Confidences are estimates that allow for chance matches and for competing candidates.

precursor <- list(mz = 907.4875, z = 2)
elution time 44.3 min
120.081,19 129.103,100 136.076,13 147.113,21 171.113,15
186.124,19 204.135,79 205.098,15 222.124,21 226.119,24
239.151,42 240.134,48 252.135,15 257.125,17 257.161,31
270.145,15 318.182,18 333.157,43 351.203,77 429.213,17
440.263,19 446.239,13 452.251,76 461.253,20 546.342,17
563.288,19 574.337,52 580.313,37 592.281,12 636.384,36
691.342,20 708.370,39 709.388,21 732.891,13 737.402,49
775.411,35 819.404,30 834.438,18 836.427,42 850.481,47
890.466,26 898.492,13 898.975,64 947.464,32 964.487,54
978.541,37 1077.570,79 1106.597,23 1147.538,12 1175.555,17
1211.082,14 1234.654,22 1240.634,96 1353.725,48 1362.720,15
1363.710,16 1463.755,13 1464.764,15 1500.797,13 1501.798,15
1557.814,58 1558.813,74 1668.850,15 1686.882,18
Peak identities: 147.113: y_1 +K, 204.135: y_2 +G, 351.203: y_3 +F, 452.251: y_4 +T, 580.313: y_5 +Q, 708.370: y_6 +Q, 836.427: y_7 +Q, 964.487: y_8 +Q, 1077.570: y_9 +L, 1240.634: y_10 +Y, 1353.725: y_11 +L, 1500.797: y_12 +F, 1557.814: y_13 +G, 257.161: b_2 +KQ, 461.253: b_4 +GF, 574.337: b_5 +L, 737.402: b_6 +Y, 850.481: b_7 +L, 978.541: b_8 +Q, 1106.597: b_9 +Q, 1234.654: b_10 +Q, 1362.720: b_11 +Q, 1463.755: b_12 +T, 834.438: b_14++ +FG, 129.103: y_1-H2O, 186.124: y_2-H2O, 563.288: y_5-NH3, 691.342: y_6-NH3, 819.404: y_7-NH3, 947.464: y_8-NH3, 1668.850: y_14-NH3, 239.151: b_2-H2O, 240.134: b_2-NH3, 546.342: a_5, 898.492: precursor-H2O++, 898.975: precursor-NH3++, 205.098: internal GF, 257.125: internal QQ, 318.182: internal GFL, 333.157: internal QGF, 446.239: internal QGFL, 120.081: imm(F), 136.076: imm(Y), 1464.764: b_12 iso1, 1501.798: y_12 iso1, 1558.813: y_13 iso1
Proposed peptide: KQGFLYLQQQQTFGK [high]
Molecular formula: C84H128N22O23
Bonds covered: 13 of 14
Protein match: Docking protein 2 (DOK2, O60496)
Order not fixed by the main ion series: K1-Q2

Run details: The analysed material came from Homo sapiens. Note that fragmentation was by HCD.